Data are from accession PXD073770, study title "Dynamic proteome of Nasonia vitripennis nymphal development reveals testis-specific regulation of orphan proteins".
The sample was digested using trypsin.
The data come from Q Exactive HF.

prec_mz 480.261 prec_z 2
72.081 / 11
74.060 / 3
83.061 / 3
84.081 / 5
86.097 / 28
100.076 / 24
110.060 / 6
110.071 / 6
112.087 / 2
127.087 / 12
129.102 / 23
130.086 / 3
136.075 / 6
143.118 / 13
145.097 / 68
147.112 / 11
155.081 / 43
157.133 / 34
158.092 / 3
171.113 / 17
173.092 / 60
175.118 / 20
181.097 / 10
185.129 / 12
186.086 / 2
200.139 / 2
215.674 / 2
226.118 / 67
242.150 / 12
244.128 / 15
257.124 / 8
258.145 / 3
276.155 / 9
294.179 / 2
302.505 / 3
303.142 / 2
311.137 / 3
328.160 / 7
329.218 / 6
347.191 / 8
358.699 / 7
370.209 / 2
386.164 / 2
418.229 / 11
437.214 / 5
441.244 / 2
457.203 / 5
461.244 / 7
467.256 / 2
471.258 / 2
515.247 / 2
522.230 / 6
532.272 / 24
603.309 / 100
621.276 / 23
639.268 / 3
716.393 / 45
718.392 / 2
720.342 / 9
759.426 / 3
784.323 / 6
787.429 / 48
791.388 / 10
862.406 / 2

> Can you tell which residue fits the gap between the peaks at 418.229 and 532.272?
Peak-to-peak difference 114.043; matches asparagine (N), residue mass 114.043.

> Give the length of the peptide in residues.
It contains 10 residues.

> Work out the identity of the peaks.
74.06 -> imm(T), 84.08 -> imm(K-NH3), 86.10 -> imm(L/I), 129.10 -> y1-H2O+, 130.09 -> y1-NH3+, 145.10 -> a2+, 147.11 -> y1+, 155.08 -> b2-H2O+, 157.13 -> internal-AI-CO, 158.09 -> internal-AN-CO, 173.09 -> b2+, 185.13 -> internal-AI, 186.09 -> internal-AN, 226.12 -> b3-H2O+, 244.13 -> b3+, 257.12 -> internal-ANA, 258.15 -> y2-H2O+, 276.16 -> y2+, 328.16 -> internal-ANAA, 347.19 -> y3+, 358.70 -> y7++, 370.21 -> internal-AIAN, 386.16 -> internal-NAAE, 418.23 -> y4+, 471.26 -> parent-H2O++, 515.25 -> y5-NH3+, 532.27 -> y5+, 603.31 -> y6+, 716.39 -> y7+, 787.43 -> y8+

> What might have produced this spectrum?
ATAIANAAEK 99%
Probable second peptide in the scan: VAAVC(cam)AAGSR [z=2] - 171.11 -> b2+, 175.12 -> y1+, 242.15 -> b3+, 461.24 -> y5+, 621.28 -> y6+, 720.34 -> y7+